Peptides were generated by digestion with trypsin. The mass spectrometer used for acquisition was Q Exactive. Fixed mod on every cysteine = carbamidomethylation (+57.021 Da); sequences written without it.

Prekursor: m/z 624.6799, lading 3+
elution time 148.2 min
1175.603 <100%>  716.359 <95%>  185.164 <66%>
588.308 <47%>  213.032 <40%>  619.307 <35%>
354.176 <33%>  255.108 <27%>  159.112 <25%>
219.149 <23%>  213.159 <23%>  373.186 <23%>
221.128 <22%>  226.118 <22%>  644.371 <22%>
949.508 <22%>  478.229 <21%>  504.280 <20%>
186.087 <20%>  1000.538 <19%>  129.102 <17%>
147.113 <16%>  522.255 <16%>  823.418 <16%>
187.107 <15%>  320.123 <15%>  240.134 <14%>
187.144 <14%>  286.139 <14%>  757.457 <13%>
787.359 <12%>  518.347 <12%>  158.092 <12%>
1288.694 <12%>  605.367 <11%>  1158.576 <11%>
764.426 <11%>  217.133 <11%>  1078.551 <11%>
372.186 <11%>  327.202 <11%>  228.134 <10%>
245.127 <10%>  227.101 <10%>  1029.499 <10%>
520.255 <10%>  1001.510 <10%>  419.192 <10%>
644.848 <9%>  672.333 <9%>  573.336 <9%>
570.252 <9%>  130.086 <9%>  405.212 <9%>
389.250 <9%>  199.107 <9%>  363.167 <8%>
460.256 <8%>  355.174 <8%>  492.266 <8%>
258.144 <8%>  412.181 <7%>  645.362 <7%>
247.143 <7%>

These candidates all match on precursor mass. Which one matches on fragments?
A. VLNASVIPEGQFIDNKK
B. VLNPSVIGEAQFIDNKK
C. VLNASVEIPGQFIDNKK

A fits best. In terms of matched b and y ions, the counts are 12 for A, 6 for B and 9 for C.

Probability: 0.99
Ions assigned: [(147.113, "y1 +K"), (389.250, "y3 +NK"), (504.280, "y4 +D"), (764.426, "y6 +FI"), (949.508, "y8 +GQ"), (1078.551, "y9 +E"), (1175.603, "y10 +P"), (588.308, "y10++"), (1288.694, "y11 +I"), (644.848, "y11++"), (213.159, "b2 +VL"), (327.202, "b3 +N"), (129.102, "y1-H2O"), (130.086, "y1-NH3"), (1158.576, "y10-NH3"), (185.164, "a2"), (240.134, "int. ASV-H2O"), (258.144, "int. ASV"), (372.186, "int. NASV"), (412.181, "int. PEGQ"), (672.333, "int. PEGQFI")]
Probable second peptide in the scan: VFDGIPPPYDK, charge 2, m/z 624.32; its peaks: b2 247.143, b4 419.192, y4 522.255, y5 619.307, y6 716.359